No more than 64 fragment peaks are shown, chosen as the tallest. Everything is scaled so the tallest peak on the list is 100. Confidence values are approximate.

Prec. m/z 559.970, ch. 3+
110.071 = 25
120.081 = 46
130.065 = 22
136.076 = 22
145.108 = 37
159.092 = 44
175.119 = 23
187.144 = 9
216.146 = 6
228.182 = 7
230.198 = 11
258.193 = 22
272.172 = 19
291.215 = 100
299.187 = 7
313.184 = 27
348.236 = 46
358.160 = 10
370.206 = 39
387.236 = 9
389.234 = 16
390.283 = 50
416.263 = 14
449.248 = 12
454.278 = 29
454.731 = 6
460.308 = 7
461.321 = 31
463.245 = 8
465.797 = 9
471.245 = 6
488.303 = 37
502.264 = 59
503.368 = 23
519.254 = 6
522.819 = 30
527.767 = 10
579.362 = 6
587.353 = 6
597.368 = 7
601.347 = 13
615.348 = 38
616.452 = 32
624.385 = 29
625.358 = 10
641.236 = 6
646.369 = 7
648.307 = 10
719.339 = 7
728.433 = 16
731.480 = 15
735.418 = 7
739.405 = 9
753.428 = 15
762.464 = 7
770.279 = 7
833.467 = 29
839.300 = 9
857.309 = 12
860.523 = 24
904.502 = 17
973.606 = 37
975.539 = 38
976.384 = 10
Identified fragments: 291.215: y1; 348.236: y2; 461.321: y3; 624.385: y4; 753.428: y5; 258.193: b1; 389.234: b2; 488.303: b3; 625.358: b4; 313.184: b4(2+); 739.405: b5; 370.206: b5(2+); 463.245: b6(2+); 527.767: b7(2+); 735.418: y5-H2O; 454.731: b6-NH3(2+); 519.254: b7-NH3(2+); 230.198: a1; 460.308: a3; 597.368: a4; 110.071: H immonium; 136.076: Y immonium; 159.092: W immonium; 145.108: tag ion
Best match: [iTRAQ4plex]-LMVHNWEYLGK[iTRAQ4plex] [very high, 99%]
Modifications: an iTRAQ 4-plex tag on the N-terminus and an iTRAQ 4-plex tag on K11
Calculated monoisotopic mass: 1676.8952 Da
Cleavages seen: 10 of 10
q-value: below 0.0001
Protein: V-type proton ATPase subunit H (Atp6v1h, Q8BVE3)
Residues: 459-469
Organism: Mus musculus
Neutral mass: 1676.888 Da

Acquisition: The sample is from Mus musculus. Recorded for this sample: material: sperm; itraq mix: Cmtm4 knockout and wild type. Proteins were subjected to digestion with trypsin. MS used: Q Exactive.